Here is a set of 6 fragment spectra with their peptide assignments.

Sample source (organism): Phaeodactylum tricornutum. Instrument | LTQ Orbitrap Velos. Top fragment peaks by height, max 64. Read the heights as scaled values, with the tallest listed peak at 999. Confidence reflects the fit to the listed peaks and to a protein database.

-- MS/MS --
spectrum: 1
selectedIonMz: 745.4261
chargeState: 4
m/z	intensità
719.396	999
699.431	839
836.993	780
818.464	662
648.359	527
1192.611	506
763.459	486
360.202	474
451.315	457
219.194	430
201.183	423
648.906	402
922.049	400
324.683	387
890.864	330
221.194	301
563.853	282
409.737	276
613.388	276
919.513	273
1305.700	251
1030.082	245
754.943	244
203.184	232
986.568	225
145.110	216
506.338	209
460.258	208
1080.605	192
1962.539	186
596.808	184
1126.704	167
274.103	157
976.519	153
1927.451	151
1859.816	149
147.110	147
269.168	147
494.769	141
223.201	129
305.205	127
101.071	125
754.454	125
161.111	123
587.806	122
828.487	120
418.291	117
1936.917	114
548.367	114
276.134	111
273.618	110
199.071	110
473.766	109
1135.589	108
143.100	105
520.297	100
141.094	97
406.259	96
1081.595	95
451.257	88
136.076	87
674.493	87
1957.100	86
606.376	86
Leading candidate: (itraq8)-TNQAVTSEGLFQTAVDQK(itraq8)K(itraq8) via the M+1 peak
Confidence: 99%
Monoisotopic mass: 2976.6648 Da | Bond coverage: 17 of 18 | Precursor neutral mass: 2977.675 Da (M+1 peak)
Marked peaks: immonium Q (101.07), int(SEG) (274.10), int(FQ) (276.13), b1 (406.26), y1 (451.32), y3^2 (506.34), b2 (520.30), y4^2 (563.85), y5^2 (613.39), b3 (648.36), y6^2 (648.91), y7^2 (699.43), b4 (719.40), y8-H2O^2 (754.45), y8-NH3^2 (754.94), y8^2 (763.46), b5 (818.46), y9-NH3^2 (828.49), y9^2 (836.99), b6 (919.51), y11^2 (922.05), y12^2 (986.57), y13^2 (1030.08), y14^2 (1080.61), y4 (1126.70), b8 (1135.59), b9 (1192.61), b10 (1305.70)

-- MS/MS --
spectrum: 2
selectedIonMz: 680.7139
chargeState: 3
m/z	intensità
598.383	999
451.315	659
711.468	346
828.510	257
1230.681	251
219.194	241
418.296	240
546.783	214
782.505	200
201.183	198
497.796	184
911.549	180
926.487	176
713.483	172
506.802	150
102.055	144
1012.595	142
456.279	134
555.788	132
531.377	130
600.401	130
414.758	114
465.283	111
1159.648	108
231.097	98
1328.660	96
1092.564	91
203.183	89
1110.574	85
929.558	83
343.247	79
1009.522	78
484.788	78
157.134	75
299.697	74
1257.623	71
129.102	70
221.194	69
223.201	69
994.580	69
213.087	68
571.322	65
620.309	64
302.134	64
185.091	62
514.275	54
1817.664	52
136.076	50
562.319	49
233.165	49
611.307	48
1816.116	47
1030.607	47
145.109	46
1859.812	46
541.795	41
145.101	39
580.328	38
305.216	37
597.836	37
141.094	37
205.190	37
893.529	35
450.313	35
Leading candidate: (itraq8)-ILS(ph)LDTTEALFK(itraq8) via the M+1 peak
Confidence: 99%
Monoisotopic mass: 2038.1213 Da | Bond coverage: 9 of 11 | Precursor neutral mass: 2039.120 Da (M+1 peak)
Marked peaks: immonium E (102.06), int(TE-H2O) (213.09), int(TE) (231.10), y2^2 (299.70), int(TEA) (302.13), intact tag (305.22), b1 (418.30), y1 (451.32), y5^2 (456.28), y6-H2O^2 (497.80), y6^2 (506.80), b2 (531.38), y2 (598.38), b3-H3PO4 (600.40), y3 (711.47), b4-H3PO4 (713.48), y4 (782.51), b5-H3PO4 (828.51), y5-H2O (893.53), y5 (911.55), b5 (926.49), b6-H3PO4 (929.56), y6-H2O (994.58), b6-H2O (1009.52), y6 (1012.60), b7-H3PO4 (1030.61), b7-H2O (1110.57), b8-H3PO4 (1159.65), b9-H3PO4 (1230.68), b8 (1257.62), b9 (1328.66)

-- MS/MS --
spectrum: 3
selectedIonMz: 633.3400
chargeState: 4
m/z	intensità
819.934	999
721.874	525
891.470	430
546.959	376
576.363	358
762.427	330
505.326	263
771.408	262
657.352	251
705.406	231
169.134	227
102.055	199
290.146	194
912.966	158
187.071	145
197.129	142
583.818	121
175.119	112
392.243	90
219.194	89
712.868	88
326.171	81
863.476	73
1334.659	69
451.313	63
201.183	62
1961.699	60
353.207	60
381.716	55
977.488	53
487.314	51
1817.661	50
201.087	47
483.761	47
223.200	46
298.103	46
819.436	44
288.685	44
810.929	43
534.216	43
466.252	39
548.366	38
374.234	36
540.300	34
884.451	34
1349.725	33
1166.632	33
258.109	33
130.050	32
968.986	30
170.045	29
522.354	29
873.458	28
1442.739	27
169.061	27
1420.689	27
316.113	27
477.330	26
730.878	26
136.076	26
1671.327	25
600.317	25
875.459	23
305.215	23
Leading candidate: (itraq8)-SLAEGEPVEFSIK(itraq8)EDDR via the M+1 peak
Confidence: 99%
Monoisotopic mass: 2528.3220 Da | Bond coverage: 15 of 16 | Precursor neutral mass: 2529.331 Da (M+1 peak)
Marked peaks: immonium E (102.06), int(EG-H2O) (169.06), int(PV-CO) (169.13), y1 (175.12), int(EG) (187.07), int(PV) (197.13), int(AE) (201.09), int(AEG) (258.11), y2 (290.15), int(EGE-H2O) (298.10), intact tag (305.22), int(EGE) (316.11), int(EPV) (326.17), b1 (392.24), a2 (477.33), y5^2 (483.76), b2-H2O (487.31), b2 (505.33), y4 (534.22), y6^2 (540.30), y11^3 (546.96), a3 (548.37), b3 (576.36), y7^2 (583.82), y8^2 (657.35), b4 (705.41), y9-H2O^2 (712.87), y9^2 (721.87), b5 (762.43), y10^2 (771.41), y11-H2O^2 (810.93), y11^2 (819.93), a6 (863.48), b6-H2O (873.46), y12-H2O^2 (875.46), y12^2 (884.45), b6 (891.47), y13^2 (912.97), y14^2 (977.49), y7 (1166.63), y9 (1442.74)

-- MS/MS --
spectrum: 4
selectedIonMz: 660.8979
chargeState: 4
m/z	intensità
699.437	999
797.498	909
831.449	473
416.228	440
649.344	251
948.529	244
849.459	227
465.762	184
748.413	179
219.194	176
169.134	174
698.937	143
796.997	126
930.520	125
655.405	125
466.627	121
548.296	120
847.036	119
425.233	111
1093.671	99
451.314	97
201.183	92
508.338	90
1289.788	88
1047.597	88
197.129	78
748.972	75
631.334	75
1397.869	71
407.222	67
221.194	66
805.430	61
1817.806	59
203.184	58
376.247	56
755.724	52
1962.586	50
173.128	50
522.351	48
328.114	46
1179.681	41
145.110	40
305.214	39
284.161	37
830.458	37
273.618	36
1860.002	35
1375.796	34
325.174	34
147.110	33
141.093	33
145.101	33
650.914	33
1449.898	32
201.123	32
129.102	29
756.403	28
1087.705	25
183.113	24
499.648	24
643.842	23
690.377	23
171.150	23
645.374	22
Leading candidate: (itraq8)-AGDTVTVVPVPNVK(itraq8)FGK(itraq8)
Confidence: 99%
Monoisotopic mass: 2639.5779 Da | Bond coverage: 14 of 16 | Precursor neutral mass: 2639.562 Da
Marked peaks: int(VP-CO) (169.13), int(TV-CO) (173.13), int(TV-H2O) (183.11), int(VP) (197.13), int(TV) (201.12), intact tag (305.21), b1 (376.25), y1 (451.31), y7^3 (466.63), y8^3 (499.65), y2 (508.34), b3 (548.30), b4-H2O (631.33), b4 (649.34), y6^2 (650.91), y3 (655.41), y7^2 (699.44), b5 (748.41), y8^2 (748.97), y9^2 (797.50), b6-H2O (831.45), y10^2 (847.04), b6 (849.46), b7-H2O (930.52), b7 (948.53), b8 (1047.60), y4 (1087.71), y7 (1397.87)

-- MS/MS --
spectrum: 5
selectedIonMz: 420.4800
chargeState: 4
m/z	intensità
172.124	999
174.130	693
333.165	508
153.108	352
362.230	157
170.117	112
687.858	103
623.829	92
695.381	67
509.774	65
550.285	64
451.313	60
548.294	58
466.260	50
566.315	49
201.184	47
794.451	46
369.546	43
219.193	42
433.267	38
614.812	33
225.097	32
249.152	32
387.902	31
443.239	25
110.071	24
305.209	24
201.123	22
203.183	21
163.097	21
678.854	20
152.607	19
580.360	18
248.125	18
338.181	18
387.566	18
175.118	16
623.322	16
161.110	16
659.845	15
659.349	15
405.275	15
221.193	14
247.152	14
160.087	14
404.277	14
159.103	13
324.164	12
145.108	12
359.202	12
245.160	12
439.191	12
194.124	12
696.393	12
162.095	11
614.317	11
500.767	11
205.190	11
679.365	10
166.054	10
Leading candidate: (itraq8)-GADLSHVDEK(itraq8)
Confidence: 90%
Monoisotopic mass: 1677.9147 Da | Bond coverage: 9 of 9 | Precursor neutral mass: 1677.891 Da
Marked peaks: immonium H (110.07), intact tag (305.21), int(SHV) (324.16), int(LSH) (338.18), b1 (362.23), a2 (405.28), b2 (433.27), int(SHVD) (439.19), b6^2 (443.24), y1 (451.31), y5^2 (466.26), y6-H2O^2 (500.77), y6^2 (509.77), b3 (548.29), b8^2 (550.29), y7^2 (566.32), y2 (580.36), b9^2 (614.81), y8^2 (623.83), y9^2 (659.35), y9^2+i (659.85), y3 (695.38), y3+i (696.39), y4 (794.45)

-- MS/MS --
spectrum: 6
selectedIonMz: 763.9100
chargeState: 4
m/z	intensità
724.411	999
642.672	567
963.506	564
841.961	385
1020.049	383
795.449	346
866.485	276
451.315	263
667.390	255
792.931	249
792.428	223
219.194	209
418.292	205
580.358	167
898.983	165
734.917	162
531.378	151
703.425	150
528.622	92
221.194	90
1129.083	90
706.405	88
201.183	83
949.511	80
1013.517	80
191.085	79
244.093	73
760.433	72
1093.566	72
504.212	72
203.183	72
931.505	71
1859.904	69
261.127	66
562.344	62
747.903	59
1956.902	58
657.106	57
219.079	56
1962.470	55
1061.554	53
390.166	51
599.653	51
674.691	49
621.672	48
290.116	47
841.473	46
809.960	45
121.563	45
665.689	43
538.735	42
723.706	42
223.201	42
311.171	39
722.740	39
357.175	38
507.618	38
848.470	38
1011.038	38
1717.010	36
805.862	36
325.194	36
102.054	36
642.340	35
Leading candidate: (itraq8)-LIGDM(ox)EGK(itraq8)DVNELM(ox)AAGSEK(itraq8) via the M+1 peak
Confidence: 99%
Monoisotopic mass: 3050.6032 Da | Bond coverage: 15 of 19 | Precursor neutral mass: 3051.611 Da (M+1 peak)
Marked peaks: immonium E (102.05), int(M(ox)A-CO) (191.09), int(M(ox)A) (219.08), int(NE) (244.09), int(LM(ox)) (261.13), int(M(ox)AA) (290.12), y3-H2O^2 (325.19), int(NEL) (357.18), int(ELM(ox)) (390.17), b1 (418.29), y1 (451.32), int(NELM(ox)) (504.21), b2 (531.38), y2-H2O (562.34), y2 (580.36), y3 (667.39), b4 (703.43), y4-H2O (706.41), y4 (724.41), b8^2 (734.92), b9^2 (792.43), b9^2+i (792.93), y5 (795.45), b10^2 (841.96), y6-H2O (848.47), y6 (866.49), b11^2 (898.98), y7-CH4SO (949.51), b12^2 (963.51), b13-H2O^2 (1011.04), y7 (1013.52), b13^2 (1020.05), b14^2 (1093.57), b15^2 (1129.08)